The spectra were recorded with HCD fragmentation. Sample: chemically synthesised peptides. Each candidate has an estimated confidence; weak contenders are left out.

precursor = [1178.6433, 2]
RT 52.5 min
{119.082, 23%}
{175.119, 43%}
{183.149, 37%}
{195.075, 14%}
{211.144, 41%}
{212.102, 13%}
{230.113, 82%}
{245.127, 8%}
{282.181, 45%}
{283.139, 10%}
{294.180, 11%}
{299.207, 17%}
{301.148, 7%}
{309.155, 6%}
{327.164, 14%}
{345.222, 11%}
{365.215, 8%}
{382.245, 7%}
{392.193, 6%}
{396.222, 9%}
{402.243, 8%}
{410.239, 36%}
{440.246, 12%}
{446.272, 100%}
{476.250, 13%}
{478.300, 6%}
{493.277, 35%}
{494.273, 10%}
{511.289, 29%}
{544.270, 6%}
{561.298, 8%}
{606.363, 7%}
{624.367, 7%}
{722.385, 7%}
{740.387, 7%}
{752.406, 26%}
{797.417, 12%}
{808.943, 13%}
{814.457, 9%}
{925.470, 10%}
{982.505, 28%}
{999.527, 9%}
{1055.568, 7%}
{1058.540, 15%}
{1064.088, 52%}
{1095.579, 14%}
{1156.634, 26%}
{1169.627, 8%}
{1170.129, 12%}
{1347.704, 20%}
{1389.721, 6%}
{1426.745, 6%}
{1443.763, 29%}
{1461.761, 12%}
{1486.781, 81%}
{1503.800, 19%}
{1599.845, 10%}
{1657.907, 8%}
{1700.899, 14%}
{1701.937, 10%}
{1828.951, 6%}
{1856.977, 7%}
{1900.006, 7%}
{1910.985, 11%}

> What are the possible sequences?
TQPLAQTLPFFLGGAPRDTGLR
Confidence: high
Other possibilities: none

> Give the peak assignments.
y4+ (446.272) | b2+ (230.113) | y14-NH3+ (1486.781) | y20++ (1064.088) | int. PLA (282.181) | y1+ (175.119) | int. PL (211.144) | int. PL-CO (183.149) | int. QPLA (410.239) | b5-H2O+ (493.277) | b5+ (511.289) | y10-NH3+ (982.505) | y14++ (752.406) | y14+ (1503.800) | b3+ (327.164) | y11-NH3+ (1095.579) | y16-NH3+ (1700.899) | b2-H2O+ (212.102) | y15++ (808.943) | prec-NH3++ (1170.129) | b4+ (440.246) | y7-NH3+ (797.417) | y3+ (345.222) | b18+ (1910.985) | y9-NH3+ (925.470) | int. GGAP (283.139) | y15-NH3+ (1599.845) | y10+ (999.527) | y7+ (814.457) | y5+ (561.298) | int. PF (245.127) | prec-H2O++ (1169.627) | y20-NH3++ (1055.568) | int. AQT (301.148) | b7+ (740.387) | int. PLAQTL (624.367) | b7-H2O+ (722.385) | y18-NH3+ (1900.006) | b3-H2O+ (309.155) | y13-NH3+ (1389.721) | y5-NH3+ (544.270) | y17-NH3+ (1828.951) | int. PFF (392.193)

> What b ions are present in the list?
b2, b3, b4, b5, b7 and b18.